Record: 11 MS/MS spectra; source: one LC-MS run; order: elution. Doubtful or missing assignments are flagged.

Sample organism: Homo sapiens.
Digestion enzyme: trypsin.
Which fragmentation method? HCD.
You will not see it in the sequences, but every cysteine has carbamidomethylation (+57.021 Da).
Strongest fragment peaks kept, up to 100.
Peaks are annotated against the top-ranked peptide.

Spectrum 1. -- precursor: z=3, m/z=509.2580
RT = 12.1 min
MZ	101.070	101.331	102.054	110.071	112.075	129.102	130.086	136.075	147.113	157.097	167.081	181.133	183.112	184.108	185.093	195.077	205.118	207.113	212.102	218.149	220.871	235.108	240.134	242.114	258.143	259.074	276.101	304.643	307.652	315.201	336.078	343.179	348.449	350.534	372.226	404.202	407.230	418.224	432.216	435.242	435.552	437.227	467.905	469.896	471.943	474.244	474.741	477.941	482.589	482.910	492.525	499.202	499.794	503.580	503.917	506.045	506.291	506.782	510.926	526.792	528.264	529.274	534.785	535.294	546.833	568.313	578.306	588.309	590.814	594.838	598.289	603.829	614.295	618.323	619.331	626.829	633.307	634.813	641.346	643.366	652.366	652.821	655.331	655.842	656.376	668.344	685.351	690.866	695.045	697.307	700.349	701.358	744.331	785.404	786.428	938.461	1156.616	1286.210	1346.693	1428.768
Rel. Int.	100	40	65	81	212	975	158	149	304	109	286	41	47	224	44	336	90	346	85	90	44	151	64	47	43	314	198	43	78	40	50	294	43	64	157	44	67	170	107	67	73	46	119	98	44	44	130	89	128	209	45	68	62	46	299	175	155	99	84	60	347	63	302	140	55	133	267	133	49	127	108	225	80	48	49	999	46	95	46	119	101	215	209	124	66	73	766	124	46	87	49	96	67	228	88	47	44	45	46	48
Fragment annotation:
y_1: 147.113
y_2: 218.149
y_3: 315.201
y_4: 372.226
y_6: 588.309
y_7: 685.351
y_7 2+: 343.179
y_8 2+: 407.230
y_11 2+: 534.785
y_12 2+: 578.306
y_13 2+: 626.829
y_13 3+: 418.224
y_1-H2O: 129.102
y_1-NH3: 130.086
y_13-NH3 2+: 618.323
y_14-H2O 2+: 668.344
int PSG: 242.114
Imm-Q: 101.070
Imm-E: 102.054
Rank 1: [Carbamyl]-QTPSGPTKPSEGPAK selected as M+1 - 0.55 / [Carbamyl]-Q[Deamidated]TPSGPTKPSEGPAK - 0.35
Deamidation and a 13C precursor both add about 1 Da.
Organism: Homo sapiens

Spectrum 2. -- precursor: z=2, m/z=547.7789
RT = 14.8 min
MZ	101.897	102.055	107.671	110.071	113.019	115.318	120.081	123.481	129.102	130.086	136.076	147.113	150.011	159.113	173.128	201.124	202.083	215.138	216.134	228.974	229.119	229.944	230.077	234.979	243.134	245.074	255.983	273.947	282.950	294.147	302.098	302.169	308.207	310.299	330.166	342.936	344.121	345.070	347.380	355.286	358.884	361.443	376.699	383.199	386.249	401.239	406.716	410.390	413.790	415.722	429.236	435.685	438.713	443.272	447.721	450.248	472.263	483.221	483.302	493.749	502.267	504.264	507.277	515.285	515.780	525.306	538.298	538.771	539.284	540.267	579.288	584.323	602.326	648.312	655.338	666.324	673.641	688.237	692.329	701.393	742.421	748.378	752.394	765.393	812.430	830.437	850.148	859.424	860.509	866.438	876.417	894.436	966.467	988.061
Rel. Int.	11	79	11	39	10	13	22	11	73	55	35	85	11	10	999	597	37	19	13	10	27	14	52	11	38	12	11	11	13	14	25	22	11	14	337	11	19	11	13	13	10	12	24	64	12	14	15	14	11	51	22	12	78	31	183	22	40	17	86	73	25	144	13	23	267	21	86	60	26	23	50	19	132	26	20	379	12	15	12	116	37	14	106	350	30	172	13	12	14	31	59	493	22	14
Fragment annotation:
y_1: 147.113
y_2: 294.147
y_3: 450.248
y_4: 579.288
y_5: 666.324
y_6: 765.393
y_6 2+: 383.199
y_7: 894.436
y_7 2+: 447.721
y_8 2+: 504.264
b_2: 201.124
b_3: 330.166
b_4: 429.236
y_1-H2O: 129.102
y_1-NH3: 130.086
y_3-CH4SO: 386.249
y_5-CH4SO: 602.326
y_5-H2O: 648.312
y_6-CH4SO: 701.393
y_7-CH4SO: 830.437
y_7-H2O: 876.417
y_7-CH4SO 2+: 415.722
y_7-H2O 2+: 438.713
y_8-CH4SO 2+: 472.263
a_2: 173.128
a_3: 302.169
a_4: 401.239
precursor-CH4SO 2+: 515.780
precursor-H2O 2+: 538.771
int LE-CO: 215.138
int EV: 229.119
int LE: 243.134
Imm-E: 102.055
Rank 1: SLEVSERM[Oxidation]K - 0.99
PTMs: oxidation on M8
Monoisotopic mass: 1093.5438 Da
Matched intensity: 79%
Organism: Homo sapiens

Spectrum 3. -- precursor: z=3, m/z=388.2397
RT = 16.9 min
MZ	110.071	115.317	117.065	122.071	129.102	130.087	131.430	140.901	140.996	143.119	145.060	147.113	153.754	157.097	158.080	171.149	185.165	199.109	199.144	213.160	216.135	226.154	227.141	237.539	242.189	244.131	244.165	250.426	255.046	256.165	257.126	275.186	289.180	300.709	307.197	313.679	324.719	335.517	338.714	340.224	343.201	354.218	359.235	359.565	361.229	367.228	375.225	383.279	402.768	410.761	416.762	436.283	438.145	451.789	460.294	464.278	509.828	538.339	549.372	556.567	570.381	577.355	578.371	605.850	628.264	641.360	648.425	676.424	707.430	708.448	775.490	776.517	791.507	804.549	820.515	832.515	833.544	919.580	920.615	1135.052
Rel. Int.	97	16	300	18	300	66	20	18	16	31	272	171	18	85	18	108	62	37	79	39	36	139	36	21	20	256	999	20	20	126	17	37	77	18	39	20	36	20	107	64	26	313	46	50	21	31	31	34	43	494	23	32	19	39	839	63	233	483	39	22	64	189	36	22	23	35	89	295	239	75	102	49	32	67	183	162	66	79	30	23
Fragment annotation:
y_1: 147.113
y_2: 244.165
y_6: 707.430
y_6 2+: 354.218
y_7: 820.515
y_7 2+: 410.761
y_8: 919.580
y_8 2+: 460.294
y_8 3+: 307.197
y_9 2+: 509.828
y_9 3+: 340.224
y_10 2+: 538.339
b_2: 145.060
b_3: 244.131
b_4: 343.201
b_7 2+: 375.225
y_1-H2O: 129.102
y_1-NH3: 130.087
y_2-H2O: 226.154
y_2-NH3: 227.141
a_2: 117.065
a_3: 216.135
int GV: 157.097
int VV-CO: 171.149
int VL-CO: 185.165
int VV: 199.144
int VL: 213.160
int GVV: 256.165
Imm-H: 110.071
Rank 1: SGVVLHRAVPK - 0.99
PTMs: none
Monoisotopic mass: 1161.6982 Da
Matched intensity: 72%
Organism: Homo sapiens

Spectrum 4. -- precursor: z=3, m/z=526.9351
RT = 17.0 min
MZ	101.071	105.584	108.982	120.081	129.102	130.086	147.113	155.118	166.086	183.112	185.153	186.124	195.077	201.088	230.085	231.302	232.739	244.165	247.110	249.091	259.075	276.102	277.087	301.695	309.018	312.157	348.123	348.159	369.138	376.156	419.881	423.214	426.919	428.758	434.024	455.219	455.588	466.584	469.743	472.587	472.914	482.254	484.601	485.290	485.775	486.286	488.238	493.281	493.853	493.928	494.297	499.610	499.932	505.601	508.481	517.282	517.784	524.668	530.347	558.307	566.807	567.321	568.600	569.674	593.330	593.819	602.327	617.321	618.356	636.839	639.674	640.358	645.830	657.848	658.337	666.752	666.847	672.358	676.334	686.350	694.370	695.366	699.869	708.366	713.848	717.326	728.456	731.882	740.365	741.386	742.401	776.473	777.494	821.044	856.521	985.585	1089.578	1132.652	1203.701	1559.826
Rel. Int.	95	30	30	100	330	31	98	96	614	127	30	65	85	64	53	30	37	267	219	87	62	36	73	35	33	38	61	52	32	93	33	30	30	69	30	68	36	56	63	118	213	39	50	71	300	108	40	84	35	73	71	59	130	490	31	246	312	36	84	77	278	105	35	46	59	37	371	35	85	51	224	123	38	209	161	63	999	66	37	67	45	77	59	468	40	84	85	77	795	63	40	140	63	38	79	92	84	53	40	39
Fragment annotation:
y_1: 147.113
y_2: 244.165
y_7 2+: 428.758
y_9 2+: 566.807
y_10 2+: 602.327
y_11 2+: 666.847
y_12 2+: 740.365
b_2: 247.110
b_3: 376.156
y_1-H2O: 129.102
y_1-NH3: 130.086
y_10-NH3 2+: 593.819
y_11-H2O 2+: 657.848
y_11-NH3 2+: 658.337
y_12-CH4SO 2+: 708.366
b_2-CH4SO: 183.112
b_3-CH4SO: 312.157
a_3: 348.159
precursor-CH4SO 3+: 505.601
int M[Oxidation]EA: 348.123
Imm-Q: 101.071
Imm-F: 120.081
Rank 1: VM[Oxidation]EAFEQAERKPK - 0.99
PTMs: oxidation on M2
Monoisotopic mass: 1577.7872 Da
Matched intensity: 46%
Organism: Homo sapiens

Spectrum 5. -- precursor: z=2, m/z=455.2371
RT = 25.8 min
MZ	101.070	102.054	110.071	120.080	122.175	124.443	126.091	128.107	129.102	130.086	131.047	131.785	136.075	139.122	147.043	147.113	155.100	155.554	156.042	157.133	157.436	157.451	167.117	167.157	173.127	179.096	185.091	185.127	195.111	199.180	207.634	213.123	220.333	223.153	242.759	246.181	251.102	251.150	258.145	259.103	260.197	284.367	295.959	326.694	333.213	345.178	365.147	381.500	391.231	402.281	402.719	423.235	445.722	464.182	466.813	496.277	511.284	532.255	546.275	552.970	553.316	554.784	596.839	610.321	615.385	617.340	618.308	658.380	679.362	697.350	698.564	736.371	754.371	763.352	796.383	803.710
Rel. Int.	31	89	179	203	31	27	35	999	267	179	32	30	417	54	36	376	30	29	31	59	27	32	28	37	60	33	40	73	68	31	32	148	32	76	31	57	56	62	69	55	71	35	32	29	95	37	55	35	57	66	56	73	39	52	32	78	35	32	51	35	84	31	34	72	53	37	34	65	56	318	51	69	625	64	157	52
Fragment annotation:
y_1: 147.113
y_2: 246.181
y_3: 333.213
y_4: 496.277
y_5: 610.321
y_6: 697.350
y_7: 754.371
b_2: 213.123
y_1-H2O: 129.102
y_1-NH3: 130.086
b_2-H2O: 195.111
a_1: 128.107
a_2: 185.127
int YS: 251.102
int GSN: 259.103
int SNY: 365.147
Imm-Y: 136.075
Rank 1: [Acetyl]-IGSNYSVK - 0.99
PTMs: acetylation on the N-terminus
Monoisotopic mass: 908.4603 Da
Matched intensity: 56%
Organism: Homo sapiens

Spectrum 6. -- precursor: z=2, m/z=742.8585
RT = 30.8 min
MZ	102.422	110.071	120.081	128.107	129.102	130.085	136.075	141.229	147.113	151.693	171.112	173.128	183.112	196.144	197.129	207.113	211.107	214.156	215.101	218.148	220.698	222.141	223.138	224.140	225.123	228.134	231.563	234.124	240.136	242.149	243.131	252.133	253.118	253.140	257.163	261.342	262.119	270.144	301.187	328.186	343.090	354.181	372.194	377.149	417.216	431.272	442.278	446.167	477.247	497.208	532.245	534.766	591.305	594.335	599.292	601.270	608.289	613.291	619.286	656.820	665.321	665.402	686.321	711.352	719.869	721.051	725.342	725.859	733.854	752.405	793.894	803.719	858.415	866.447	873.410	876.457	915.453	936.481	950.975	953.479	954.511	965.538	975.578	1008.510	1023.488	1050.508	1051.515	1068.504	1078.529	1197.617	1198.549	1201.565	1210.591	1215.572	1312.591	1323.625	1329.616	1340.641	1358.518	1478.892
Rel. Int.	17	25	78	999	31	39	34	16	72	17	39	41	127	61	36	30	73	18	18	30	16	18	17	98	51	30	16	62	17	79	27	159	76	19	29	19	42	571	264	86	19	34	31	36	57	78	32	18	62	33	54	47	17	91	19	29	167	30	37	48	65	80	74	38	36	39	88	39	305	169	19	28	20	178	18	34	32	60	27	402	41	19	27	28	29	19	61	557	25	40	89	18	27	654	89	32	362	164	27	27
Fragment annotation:
y_1: 147.113
y_3: 431.272
y_4: 594.335
y_6: 752.405
y_7: 866.447
y_8: 953.479
y_8 2+: 477.247
y_9: 1068.504
y_10: 1215.572
y_10 2+: 608.289
y_11: 1329.616
b_2: 270.144
b_3: 417.216
b_4: 532.245
y_1-H2O: 129.102
y_1-NH3: 130.085
y_10-NH3: 1198.549
y_11-NH3: 1312.591
b_2-H2O: 252.133
b_2-NH3: 253.118
a_1: 128.107
a_2: 242.149
precursor-H2O 2+: 733.854
int NF-CO: 234.124
int NF: 262.119
Imm-F: 120.081
Imm-Y: 136.075
Rank 1: [Acetyl]-INFDSNSAYRQK - 0.99
PTMs: acetylation on the N-terminus
Monoisotopic mass: 1483.7056 Da
Matched intensity: 65%
Organism: Homo sapiens

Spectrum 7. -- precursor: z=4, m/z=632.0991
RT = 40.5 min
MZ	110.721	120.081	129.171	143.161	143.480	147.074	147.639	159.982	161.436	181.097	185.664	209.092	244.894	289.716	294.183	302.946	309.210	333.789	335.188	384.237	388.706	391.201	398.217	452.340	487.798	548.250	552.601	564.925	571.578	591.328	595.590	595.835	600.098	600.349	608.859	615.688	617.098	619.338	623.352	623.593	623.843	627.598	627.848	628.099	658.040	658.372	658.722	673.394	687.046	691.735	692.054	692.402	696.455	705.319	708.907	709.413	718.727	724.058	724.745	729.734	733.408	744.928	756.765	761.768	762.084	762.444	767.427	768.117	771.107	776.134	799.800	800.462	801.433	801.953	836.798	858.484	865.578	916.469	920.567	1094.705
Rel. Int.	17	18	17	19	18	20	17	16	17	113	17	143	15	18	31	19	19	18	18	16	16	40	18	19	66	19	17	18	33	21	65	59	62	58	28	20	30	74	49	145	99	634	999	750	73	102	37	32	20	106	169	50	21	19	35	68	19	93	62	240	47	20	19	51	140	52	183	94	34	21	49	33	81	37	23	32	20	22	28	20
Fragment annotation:
y_8 2+: 487.798
y_10 2+: 608.859
y_12 2+: 708.907
y_14 2+: 801.433
y_17 3+: 658.040
y_18 3+: 691.735
y_19 3+: 729.734
y_20 3+: 767.427
y_10-NH3 2+: 600.349
b_2-NH3: 209.092
precursor-H2O 4+: 627.598
precursor-NH3 4+: 627.848
int RIN: 384.237
precursor-NH3 4+ M+1: 628.099
y_17 3+ M+1: 658.372
Rank 1: QPLNTTRINAAEIESRVRELSK - 0.90
PTMs: none
Monoisotopic mass: 2524.3721 Da
Matched intensity: 58%
Organism: Homo sapiens

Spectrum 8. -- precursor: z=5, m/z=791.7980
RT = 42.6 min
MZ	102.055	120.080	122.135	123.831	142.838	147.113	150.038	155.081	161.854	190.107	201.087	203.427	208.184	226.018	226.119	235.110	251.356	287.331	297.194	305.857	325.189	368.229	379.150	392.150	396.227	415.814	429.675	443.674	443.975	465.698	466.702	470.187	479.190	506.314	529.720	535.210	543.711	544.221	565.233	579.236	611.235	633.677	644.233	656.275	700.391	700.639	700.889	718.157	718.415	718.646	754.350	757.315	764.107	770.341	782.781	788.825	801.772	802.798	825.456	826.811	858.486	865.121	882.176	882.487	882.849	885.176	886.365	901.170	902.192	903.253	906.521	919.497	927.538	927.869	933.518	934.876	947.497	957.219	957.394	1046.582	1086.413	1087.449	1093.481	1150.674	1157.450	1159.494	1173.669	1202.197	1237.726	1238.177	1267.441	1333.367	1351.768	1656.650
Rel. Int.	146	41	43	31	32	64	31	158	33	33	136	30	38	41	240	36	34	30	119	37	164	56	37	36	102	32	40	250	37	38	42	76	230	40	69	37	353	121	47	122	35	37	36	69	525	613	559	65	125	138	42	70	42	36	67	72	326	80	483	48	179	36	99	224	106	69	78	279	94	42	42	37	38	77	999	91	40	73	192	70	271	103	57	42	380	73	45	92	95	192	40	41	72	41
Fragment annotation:
y_1: 147.113
y_20 2+: 1173.669
y_20 3+: 782.781
y_21 3+: 801.772
y_22 3+: 825.456
y_23 3+: 858.486
y_25 3+: 901.170
y_26 3+: 933.518
b_7 2+: 379.150
b_8 2+: 443.674
b_9 2+: 479.190
b_10: 1086.413
b_10 2+: 543.711
b_11: 1157.450
b_11 2+: 579.236
b_13 2+: 656.275
b_6-H2O: 611.235
b_9-H2O 2+: 470.187
a_1: 102.055
int APG: 226.119
int PGAV: 325.189
int PGAVA: 396.227
Imm-F: 120.080
Rank 1: EM[Oxidation]AHGSQEAEAPGAVAGAAEVPREPPILPRIQEQFQK - 0.90
PTMs: oxidation on M2
Monoisotopic mass: 3953.9694 Da
Matched intensity: 44%
Organism: Homo sapiens

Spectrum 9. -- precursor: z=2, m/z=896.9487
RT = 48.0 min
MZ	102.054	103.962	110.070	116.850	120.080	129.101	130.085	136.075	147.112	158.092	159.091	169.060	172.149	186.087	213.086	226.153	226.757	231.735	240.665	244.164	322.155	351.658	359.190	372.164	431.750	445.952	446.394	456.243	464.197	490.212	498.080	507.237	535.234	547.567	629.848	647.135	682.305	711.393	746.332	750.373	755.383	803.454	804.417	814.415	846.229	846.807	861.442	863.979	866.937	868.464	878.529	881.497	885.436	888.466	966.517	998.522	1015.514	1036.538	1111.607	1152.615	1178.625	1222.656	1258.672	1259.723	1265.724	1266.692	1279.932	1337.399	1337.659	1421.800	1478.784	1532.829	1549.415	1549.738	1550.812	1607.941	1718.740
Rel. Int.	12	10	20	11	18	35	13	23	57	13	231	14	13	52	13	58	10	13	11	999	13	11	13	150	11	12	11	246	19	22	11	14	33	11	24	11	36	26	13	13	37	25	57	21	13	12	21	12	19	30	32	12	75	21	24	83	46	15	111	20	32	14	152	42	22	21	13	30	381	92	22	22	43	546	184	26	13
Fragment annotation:
y_1: 147.112
y_2: 244.164
y_3: 359.190
y_4: 456.243
y_7: 814.415
y_8: 885.436
y_9: 998.522
y_10: 1111.607
y_11: 1258.672
y_11 2+: 629.848
y_13 2+: 804.417
y_14 2+: 861.442
b_2: 186.087
b_3: 372.164
b_4: 535.234
b_5: 682.305
b_11: 1337.659
b_13: 1549.738
y_1-H2O: 129.101
y_1-NH3: 130.085
y_2-H2O: 226.153
b_2-NH3: 169.060
a_2: 158.092
int DP: 213.086
Imm-F: 120.080
Imm-Y: 136.075
Imm-W: 159.091
Rank 1: ANWYFLLARSDPDPK - 0.99
PTMs: none
Monoisotopic mass: 1791.8944 Da
Matched intensity: 74%
Organism: Homo sapiens

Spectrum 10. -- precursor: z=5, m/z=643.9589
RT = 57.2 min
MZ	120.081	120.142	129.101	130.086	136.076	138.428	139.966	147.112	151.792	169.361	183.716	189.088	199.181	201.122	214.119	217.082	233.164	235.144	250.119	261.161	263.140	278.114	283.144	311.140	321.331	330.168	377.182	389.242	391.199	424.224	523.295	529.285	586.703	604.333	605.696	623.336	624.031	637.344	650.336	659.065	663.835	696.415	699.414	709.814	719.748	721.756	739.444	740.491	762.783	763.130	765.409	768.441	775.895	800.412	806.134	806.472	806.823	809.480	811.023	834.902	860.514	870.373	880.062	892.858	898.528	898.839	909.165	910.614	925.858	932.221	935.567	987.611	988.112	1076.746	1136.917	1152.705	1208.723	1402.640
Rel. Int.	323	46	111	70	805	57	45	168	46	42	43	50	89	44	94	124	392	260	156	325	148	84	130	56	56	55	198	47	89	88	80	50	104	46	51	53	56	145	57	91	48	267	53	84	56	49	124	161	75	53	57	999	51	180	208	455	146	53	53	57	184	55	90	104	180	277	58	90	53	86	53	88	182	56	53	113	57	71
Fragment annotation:
y_1: 147.112
y_6: 740.491
y_14 2+: 811.023
y_15 3+: 586.703
y_18 3+: 696.415
y_19 3+: 739.444
y_20 3+: 768.441
y_21 2+: 1208.723
y_21 3+: 806.134
y_22 3+: 860.514
y_23 3+: 898.528
b_2: 261.161
b_3: 424.224
b_4: 523.295
b_5: 637.344
b_6: 800.412
y_1-NH3: 130.086
y_16-NH3 2+: 935.567
a_2: 233.164
int SE-CO: 189.088
int VN: 214.119
int SE: 217.082
int YV-CO: 235.144
int NY-CO: 250.119
int YV: 263.140
int NY: 278.114
int FY-CO: 283.144
int FY: 311.140
int LSE: 330.168
int NYL: 391.199
Imm-F: 120.081
Imm-Y: 136.076
y_21 3+ M+1: 806.472
Rank 1: IFYVNYLSELSEHVKLEQLGIPRQVLK - 0.90
PTMs: none
Monoisotopic mass: 3214.7754 Da
Matched intensity: 66%
Organism: Homo sapiens

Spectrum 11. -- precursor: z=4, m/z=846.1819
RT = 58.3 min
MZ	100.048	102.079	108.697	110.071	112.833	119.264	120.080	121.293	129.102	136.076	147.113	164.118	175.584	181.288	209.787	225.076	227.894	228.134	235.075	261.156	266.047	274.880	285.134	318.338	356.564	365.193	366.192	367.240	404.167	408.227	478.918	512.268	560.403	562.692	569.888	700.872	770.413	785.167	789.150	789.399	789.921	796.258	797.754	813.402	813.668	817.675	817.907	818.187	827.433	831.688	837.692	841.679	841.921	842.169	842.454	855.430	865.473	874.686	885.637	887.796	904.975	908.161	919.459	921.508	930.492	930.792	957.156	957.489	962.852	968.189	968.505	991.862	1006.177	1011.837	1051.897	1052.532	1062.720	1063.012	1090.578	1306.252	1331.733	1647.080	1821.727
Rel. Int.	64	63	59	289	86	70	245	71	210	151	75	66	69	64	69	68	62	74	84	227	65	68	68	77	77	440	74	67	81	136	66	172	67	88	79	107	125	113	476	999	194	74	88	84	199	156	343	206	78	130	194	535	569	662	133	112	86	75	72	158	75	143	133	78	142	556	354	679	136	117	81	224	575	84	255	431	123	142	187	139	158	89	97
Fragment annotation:
y_1: 147.113
y_2: 261.156
y_3: 408.227
y_25 3+: 957.156
y_26 3+: 1006.177
y_27 4+: 789.150
b_2: 228.134
b_3: 365.193
b_4: 512.268
y_1-H2O: 129.102
precursor-NH3 4+: 841.679
Imm-H: 110.071
Imm-F: 120.080
Imm-Y: 136.076
y_27 4+ M+1: 789.399
y_25 3+ M+1: 957.489
Rank 1: LNHFFEGVEARVAQGIREEEVSYQLAFNK selected as M+1 - 0.60